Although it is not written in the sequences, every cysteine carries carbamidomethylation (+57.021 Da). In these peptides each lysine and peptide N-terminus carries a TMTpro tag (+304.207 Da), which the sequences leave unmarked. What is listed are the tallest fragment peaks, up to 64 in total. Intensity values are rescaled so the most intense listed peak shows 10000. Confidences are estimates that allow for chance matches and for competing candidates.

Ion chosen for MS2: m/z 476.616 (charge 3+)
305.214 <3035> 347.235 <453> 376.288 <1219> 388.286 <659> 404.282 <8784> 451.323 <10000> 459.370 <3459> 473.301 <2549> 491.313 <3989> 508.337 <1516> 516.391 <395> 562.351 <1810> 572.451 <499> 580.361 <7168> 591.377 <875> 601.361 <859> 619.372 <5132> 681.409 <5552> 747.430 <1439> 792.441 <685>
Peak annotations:
* 305.21 = tag ion
* 376.29 = a1
* 404.28 = b1
* 451.32 = y1
* 473.30 = b2-H2O
* 491.31 = b2
* 562.35 = y2-H2O
* 580.36 = y2
* 591.38 = a3
* 601.36 = b3-H2O
* 619.37 = b3
* 681.41 = y3
* 747.43 = b4
* 792.44 = y4-NH3
Peptide matches:
1. VSQQTEK 99%
Chemical formula: C49[13C]14H108N12[15N]4O20 | Matched intensity: 88% | Protein's organism: Homo sapiens | Stretches of unproven order: none

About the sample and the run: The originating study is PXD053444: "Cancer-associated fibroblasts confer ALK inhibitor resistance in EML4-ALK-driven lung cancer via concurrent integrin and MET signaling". The sample was sourced from Homo sapiens. Urea lysis, reduction/alkylation, Lys-C digestion, TMTpro 16-plex labelling, pooling, high-pH reversed-phase fractionation into 24 concatenated fractions; nanoLC C18 120-min gradient, Q Exactive HF-X, top-20 DDA. The sample: run type: fraction series; extract: whole proteome (no phospho-enrichment); tmt channels: vehicle (DMSO) or ALK inhibitor (AL1), monoculture or coculture with fibroblasts, 4 replicates each; fraction: 13.